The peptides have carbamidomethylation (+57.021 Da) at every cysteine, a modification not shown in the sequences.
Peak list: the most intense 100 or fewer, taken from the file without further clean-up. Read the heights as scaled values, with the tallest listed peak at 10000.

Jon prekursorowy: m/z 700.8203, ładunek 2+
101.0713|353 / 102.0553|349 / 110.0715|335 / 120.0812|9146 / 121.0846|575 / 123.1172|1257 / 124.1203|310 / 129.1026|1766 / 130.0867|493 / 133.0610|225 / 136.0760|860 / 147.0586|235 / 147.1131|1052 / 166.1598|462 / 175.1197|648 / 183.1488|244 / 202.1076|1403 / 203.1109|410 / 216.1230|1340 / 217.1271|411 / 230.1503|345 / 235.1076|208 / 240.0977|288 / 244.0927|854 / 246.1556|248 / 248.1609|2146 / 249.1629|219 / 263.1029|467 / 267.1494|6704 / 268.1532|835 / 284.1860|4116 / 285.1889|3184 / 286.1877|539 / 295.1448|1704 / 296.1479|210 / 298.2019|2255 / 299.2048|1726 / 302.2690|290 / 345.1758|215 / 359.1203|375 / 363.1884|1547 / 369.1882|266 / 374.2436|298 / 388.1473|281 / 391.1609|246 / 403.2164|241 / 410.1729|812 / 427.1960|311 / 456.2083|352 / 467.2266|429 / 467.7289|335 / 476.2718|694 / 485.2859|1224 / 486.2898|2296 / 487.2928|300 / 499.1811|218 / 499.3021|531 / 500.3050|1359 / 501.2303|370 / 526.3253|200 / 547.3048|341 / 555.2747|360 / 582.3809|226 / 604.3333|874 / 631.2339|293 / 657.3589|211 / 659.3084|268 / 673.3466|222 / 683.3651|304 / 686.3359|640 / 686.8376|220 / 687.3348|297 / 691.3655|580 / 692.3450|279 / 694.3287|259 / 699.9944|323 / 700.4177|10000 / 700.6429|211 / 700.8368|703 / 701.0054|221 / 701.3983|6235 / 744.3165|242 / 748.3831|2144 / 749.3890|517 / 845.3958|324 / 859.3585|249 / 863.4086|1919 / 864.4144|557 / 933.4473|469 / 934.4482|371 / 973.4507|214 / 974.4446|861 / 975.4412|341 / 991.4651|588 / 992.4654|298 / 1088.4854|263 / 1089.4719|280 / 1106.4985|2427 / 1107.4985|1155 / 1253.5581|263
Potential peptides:
  FFDQDGSGAIDTK (99%)
Monoisotopic mass: 1399.6256 Da
Intensity explained: 47%
Bonds covered: 12 of 12
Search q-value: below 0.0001
From protein: Calmodulin (Esi_0019_0013, D8LH46)
Residues: 99-111
Neutral mass: 1399.626 Da
Matched peaks: immonium Q at 101.07, immonium F at 120.08, immonium F isotope at 121.08, y1-H2O at 129.10, y1-NH3 at 130.09, y1 at 147.11, y2-H2O at 230.15, internal FD-CO at 235.11, internal DQ at 244.09, y2 at 248.16, y2 isotope at 249.16, internal FD at 263.10, a2 at 267.15, a2 isotope at 268.15, b2 at 295.14, b2 isotope at 296.15, y3-H2O at 345.18, internal DQD at 359.12, y3 at 363.19, internal QDGS at 388.15, internal FDQ at 391.16, b3 at 410.17, y4 at 476.27, y5 at 547.30, y6 at 604.33, y7-H2O at 673.35, y7 at 691.37, y8 at 748.38, y8 isotope at 749.39, y9-H2O at 845.40, y9 at 863.41, y9 isotope at 864.41, y10-H2O at 973.45, y10-NH3 at 974.44, y10-NH3 isotope at 975.44, y10 at 991.47, y10 isotope at 992.47, y11-H2O at 1088.49, y11-NH3 at 1089.47, y11 at 1106.50, y11 isotope at 1107.50, y12 at 1253.56

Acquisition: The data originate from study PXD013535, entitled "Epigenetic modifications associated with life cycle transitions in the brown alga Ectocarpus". Sample: Ectocarpus siliculosus. Sample details: strain: Ec32; material: histones from isolated nuclei; extract: acid-extracted histones, SDS-PAGE gel band, protease digest. Protein cleavage by trypsin. Recorded with HCD fragmentation (instrument: Q Exactive HF-X).